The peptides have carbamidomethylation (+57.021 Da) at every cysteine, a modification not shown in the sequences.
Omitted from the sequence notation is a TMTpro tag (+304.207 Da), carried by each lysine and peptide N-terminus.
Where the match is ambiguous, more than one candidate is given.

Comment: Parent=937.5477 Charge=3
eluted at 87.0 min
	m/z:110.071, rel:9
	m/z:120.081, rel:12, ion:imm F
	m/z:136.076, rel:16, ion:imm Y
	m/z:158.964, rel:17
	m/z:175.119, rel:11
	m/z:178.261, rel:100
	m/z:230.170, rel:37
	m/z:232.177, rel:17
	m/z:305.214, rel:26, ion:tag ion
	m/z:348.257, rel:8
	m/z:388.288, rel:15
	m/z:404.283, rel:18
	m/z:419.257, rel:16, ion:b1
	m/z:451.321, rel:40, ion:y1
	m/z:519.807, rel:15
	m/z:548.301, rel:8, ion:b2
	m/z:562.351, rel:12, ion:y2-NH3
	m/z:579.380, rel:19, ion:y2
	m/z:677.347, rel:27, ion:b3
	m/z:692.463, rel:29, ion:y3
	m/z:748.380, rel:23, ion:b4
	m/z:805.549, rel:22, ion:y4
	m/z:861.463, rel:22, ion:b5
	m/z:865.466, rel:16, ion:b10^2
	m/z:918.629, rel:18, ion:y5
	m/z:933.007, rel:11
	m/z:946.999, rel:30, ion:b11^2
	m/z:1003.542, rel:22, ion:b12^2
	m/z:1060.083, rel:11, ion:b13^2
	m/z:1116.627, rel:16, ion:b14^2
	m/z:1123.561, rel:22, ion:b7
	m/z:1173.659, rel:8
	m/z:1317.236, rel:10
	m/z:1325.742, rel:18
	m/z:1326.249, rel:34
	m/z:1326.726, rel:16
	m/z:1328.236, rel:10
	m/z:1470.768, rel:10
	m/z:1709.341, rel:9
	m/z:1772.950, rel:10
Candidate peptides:
  NEEAIFDSSKYIILQK [confident]
Chemical formula: C110[13C]21H211N23[15N]6O37; Calculated monoisotopic mass: 2809.6047 Da; Mass error: +5.9 ppm; Explained intensity: 52%; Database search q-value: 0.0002; Protein: Titin (Ttn, A2ASS6); Taxon: Mus musculus; Observed mass: 2809.621 Da; Order not shown by the fragments: F6-D7, S8-K10

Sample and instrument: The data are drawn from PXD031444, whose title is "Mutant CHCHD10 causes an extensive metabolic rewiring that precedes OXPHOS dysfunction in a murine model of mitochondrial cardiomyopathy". The sample was sourced from Mus musculus. Sample conditions: material: heart. Cleaved with trypsin. Run on Orbitrap Fusion Lumos, fragmented with HCD.